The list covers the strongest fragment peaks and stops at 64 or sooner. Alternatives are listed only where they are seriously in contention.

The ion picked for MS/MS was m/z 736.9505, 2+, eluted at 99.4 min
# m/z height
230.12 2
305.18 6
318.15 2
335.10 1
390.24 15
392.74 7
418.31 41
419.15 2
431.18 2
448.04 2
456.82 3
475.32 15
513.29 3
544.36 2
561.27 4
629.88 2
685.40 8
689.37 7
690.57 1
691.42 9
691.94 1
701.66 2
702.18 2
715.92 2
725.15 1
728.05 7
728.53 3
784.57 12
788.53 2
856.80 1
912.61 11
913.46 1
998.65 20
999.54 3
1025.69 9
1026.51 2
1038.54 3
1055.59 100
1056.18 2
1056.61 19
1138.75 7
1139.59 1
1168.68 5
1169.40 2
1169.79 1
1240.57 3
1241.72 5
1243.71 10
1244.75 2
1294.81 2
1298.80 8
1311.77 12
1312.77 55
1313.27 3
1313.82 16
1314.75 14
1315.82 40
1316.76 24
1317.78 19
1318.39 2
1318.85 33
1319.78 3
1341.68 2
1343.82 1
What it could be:
- [+304.2071]-IGPLVQLLC[+57.0215]R (prob. 99%)
Modified residues: a TMTpro tag on the N-terminus and carbamidomethylation on C9
Formula: C60[13C]7H118N16[15N]2O16S
Calculated monoisotopic mass: 1471.8869 Da
Precursor mass error: -0.3 ppm
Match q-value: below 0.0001
Protein: Uroporphyrinogen-III synthase / response regulator (KY5_3114c, A0A291Q926)
Organism: Streptomyces formicae
Measured neutral mass: 1471.886 Da
Order not shown by the fragments: P3-L4
Annotation:
mz,ion
561.27,y4
689.37,y5
788.53,y6
998.65,y8
1055.59,y9
418.31,b1
475.32,b2
685.40,b4
784.57,b5
912.61,b6
1025.69,b7
1138.75,b8
1298.80,b9
318.15,y2-NH3
1038.54,y9-NH3
390.24,a1
728.05,precursor-H2O 2+
419.15,b1 isotope
690.57,y5 isotope
913.46,b6 isotope
999.54,y8 isotope
1026.51,b7 isotope
1139.59,b8 isotope

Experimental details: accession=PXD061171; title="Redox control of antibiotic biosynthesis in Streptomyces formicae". Sample origin: Streptomyces formicae. Conditions of this sample: material: whole-cell biomass; medium: SFM agar; time: 5 days growth. Peptides were generated by digestion with trypsin. Instrument = Orbitrap Eclipse; fragmentation = CID. Fragment masses are of low resolution, good to about 0.5 m/z.